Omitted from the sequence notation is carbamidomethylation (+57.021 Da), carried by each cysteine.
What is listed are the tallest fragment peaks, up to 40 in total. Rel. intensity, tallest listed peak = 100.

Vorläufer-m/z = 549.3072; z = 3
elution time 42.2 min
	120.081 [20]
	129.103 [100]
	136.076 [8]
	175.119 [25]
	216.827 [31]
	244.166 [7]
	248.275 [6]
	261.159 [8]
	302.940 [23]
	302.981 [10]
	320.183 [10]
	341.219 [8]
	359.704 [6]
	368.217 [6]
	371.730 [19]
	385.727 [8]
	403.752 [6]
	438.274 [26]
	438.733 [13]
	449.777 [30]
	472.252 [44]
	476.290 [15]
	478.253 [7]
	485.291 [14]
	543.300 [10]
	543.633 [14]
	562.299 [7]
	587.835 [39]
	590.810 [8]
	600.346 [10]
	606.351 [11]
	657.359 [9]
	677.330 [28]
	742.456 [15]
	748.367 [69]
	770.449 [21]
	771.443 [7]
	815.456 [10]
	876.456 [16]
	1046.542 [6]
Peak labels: 175.119 (y1), 320.183 (b6-18^2), 385.727 (b7^2), 438.733 (y7^2), 449.777 (b8^2), 472.252 (b4), 476.290 (b9-18^2), 485.291 (b9^2), 543.300 (precursor-18^3), 543.633 (precursor-17^3), 587.835 (y10^2), 600.346 (b5), 606.351 (b11^2), 657.359 (b6), 677.330 (y5), 742.456 (a7), 748.367 (y6), 770.449 (b7), 876.456 (y7)
Putative IDs:
1. RLSDKGLKAELMER [firm]
Cleavages seen: 8 of 13; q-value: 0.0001; Protein: Heterogeneous nuclear ribonucleoprotein U (HNRNPU, Q00839); Taxon: Homo sapiens; Observed mass: 1644.900 Da; Order taken from the database: R1-D4, E10-L11, M12-E13

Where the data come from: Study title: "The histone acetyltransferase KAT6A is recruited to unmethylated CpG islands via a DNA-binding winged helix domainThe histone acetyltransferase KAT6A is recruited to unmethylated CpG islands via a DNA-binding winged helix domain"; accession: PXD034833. The origin of the sample is Homo sapiens. Sample details: strain: HEK293; material: cells; extract: FLAG immunoprecipitation. Proteins were cut into peptides with trypsin. These are HCD spectra acquired on Q Exactive HF.